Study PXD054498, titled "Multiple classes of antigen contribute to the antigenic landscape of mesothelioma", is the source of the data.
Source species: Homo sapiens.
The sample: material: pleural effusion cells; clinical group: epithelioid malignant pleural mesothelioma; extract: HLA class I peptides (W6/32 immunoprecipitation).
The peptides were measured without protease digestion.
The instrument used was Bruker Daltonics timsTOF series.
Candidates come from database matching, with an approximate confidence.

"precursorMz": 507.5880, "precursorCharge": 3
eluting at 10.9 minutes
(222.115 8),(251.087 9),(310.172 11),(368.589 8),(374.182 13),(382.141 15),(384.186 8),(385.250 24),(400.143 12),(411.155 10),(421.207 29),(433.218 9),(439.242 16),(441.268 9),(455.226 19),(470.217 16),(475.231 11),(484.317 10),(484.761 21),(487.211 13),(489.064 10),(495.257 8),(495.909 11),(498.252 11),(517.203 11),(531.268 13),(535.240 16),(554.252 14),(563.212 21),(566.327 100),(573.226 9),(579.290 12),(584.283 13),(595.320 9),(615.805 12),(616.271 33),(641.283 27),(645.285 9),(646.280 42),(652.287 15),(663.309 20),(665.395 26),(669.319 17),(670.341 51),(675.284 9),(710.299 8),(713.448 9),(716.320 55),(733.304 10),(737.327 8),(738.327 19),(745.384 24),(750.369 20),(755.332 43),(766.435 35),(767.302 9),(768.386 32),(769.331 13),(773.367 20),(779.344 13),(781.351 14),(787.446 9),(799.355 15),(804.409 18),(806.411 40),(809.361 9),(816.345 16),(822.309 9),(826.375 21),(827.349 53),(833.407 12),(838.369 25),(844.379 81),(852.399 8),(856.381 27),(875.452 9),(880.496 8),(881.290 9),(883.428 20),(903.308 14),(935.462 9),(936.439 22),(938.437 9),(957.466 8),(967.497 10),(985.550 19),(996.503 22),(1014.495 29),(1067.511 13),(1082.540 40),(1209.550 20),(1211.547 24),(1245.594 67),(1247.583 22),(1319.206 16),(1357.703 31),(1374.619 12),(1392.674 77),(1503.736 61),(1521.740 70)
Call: KFYDSNTVKQKY
Conf.: very high
Mods: none; Share of listed intensity explained: 33%; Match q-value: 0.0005; Organism: Homo sapiens; Measured neutral mass: 1519.742 Da
Peaks accounted for: {"y2": 310.172, "y4": 566.327, "y5": 665.395, "y6": 766.435, "y7": 880.496, "y8": 967.497, "y9": 1082.540, "y10": 1245.594, "y11": 1392.674, "b3": 439.242, "b4": 554.252, "b5": 641.283, "b6": 755.332, "b7": 856.381, "b11++": 670.341, "y11-H2O": 1374.619, "b3-H2O": 421.207, "b6-H2O": 737.327, "b6-NH3": 738.327, "b7-H2O": 838.369, "b8-NH3": 938.437, "internal KQK": 385.250, "internal VKQK": 484.317}